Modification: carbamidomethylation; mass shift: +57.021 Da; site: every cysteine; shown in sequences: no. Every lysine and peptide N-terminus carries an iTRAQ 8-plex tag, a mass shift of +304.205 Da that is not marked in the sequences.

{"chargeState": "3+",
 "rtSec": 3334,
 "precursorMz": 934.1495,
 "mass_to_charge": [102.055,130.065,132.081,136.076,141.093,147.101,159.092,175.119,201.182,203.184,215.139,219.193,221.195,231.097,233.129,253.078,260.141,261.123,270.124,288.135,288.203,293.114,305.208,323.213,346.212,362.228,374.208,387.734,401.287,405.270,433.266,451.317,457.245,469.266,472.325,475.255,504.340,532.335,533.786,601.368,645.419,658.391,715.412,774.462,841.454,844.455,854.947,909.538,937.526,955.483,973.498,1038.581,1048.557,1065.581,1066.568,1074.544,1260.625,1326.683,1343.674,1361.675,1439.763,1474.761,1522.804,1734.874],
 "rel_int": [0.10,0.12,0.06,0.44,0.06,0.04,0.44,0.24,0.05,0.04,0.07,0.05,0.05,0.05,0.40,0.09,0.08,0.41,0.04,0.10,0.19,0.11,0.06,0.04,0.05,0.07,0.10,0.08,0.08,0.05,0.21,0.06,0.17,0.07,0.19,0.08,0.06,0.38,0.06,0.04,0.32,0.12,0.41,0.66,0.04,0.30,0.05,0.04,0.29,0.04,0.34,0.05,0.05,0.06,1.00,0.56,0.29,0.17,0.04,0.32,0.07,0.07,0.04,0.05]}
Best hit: GAVLEYEPYITWTEEGGEAILR 0.99
Formula: C121[13C]7H194N29[15N]O40 | Error: -0.3 ppm | Intensity explained: 87% | Cleavages seen: 20 of 21 | From protein: Putative vanin-like protein 1 (C7M84_010295, A0A3R7Q8P6) | Species: Penaeus vannamei | Observed mass: 2799.427 Da | Peptide ends: one end was not made by the enzyme
Fragment matches:
immonium E	102.055
immonium Y	136.076
immonium W	159.092
y_1+	175.119
internal IT	215.139
internal TE	231.097
internal PY-CO	233.129
internal TW-CO	260.141
internal PY	261.123
internal TW-H2O	270.124
internal TW	288.135
y_2+	288.203
internal EY	293.114
b_1+	362.228
internal PYI	374.208
y_3+	401.287
a_2+	405.270
b_2+	433.266
y_4+	472.325
internal PYIT	475.255
a_3+	504.340
b_3+	532.335
y_5+	601.368
b_4+	645.419
y_6+	658.391
y_7+	715.412
b_5+	774.462
y_8+	844.455
a_6+	909.538
b_6+	937.526
y_9-H2O+	955.483
y_9+	973.498
a_7+	1038.581
b_7-H2O+	1048.557
b_7+	1066.568
y_10+	1074.544
y_11+	1260.625
b_9+	1326.683
y_12-H2O+	1343.674
y_12+	1361.675
b_10+	1439.763
y_13+	1474.761
b_11-H2O+	1522.804
y_15+	1734.874

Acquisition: The sample comes from Penaeus vannamei. The sample: material: hepatopancreas; treatment: white spot syndrome virus infection; time: 12 h post infection. The proteins were cleaved with trypsin. Data were collected on Q Exactive HF.